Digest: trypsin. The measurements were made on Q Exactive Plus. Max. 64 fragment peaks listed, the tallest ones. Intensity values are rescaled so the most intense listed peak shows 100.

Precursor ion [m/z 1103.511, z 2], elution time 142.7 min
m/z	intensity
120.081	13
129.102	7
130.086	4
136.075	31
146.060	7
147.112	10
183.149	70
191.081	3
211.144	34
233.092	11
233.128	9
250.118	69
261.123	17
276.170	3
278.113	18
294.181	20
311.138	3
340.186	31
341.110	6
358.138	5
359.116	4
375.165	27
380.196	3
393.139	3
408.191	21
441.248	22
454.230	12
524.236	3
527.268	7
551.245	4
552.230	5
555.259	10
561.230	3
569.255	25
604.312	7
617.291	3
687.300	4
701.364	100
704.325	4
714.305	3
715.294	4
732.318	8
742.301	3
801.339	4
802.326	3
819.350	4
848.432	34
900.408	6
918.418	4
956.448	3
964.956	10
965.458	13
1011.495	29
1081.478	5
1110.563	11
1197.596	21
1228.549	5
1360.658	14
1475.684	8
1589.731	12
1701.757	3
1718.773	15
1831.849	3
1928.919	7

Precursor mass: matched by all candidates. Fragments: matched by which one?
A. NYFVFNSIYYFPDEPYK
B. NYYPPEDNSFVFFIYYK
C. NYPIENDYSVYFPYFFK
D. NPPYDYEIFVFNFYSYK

Best fit: C
Series b and y, matched ions: 4 for A, 4 for B, 19 for C and 1 for D.

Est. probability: 99%
Peak labels:
- immonium F, 120.081
- y1-H2O, 129.102
- y1-NH3, 130.086
- immonium Y, 136.075
- y1, 147.112
- internal-PI-CO, 183.149
- internal-PI, 211.144
- internal-YP-CO, 233.128
- a2, 250.118
- internal-YP, 261.123
- y2-H2O, 276.170
- b2, 278.113
- y2, 294.181
- internal-YF, 311.138
- internal-PIE, 340.186
- internal-END-H2O, 341.110
- b3-NH3, 358.138
- internal-END, 359.116
- b3, 375.165
- internal-NDY, 393.139
- internal-YFP, 408.191
- y3, 441.248
- internal-PIEN, 454.230
- internal-FPYF, 555.259
- internal-PIEND, 569.255
- y4, 604.312
- b5, 617.291
- y5, 701.364
- b6-NH3, 714.305
- internal-PIENDY, 732.318
- y6, 848.432
- y15-NH3^2+, 956.448
- y15^2+, 964.956
- y15^2+ iso1, 965.458
- y7, 1011.495
- y8, 1110.563
- y9, 1197.596
- y10, 1360.658
- y11, 1475.684
- y12, 1589.731
- y13-NH3, 1701.757
- y13, 1718.773
- y14, 1831.849
- y15, 1928.919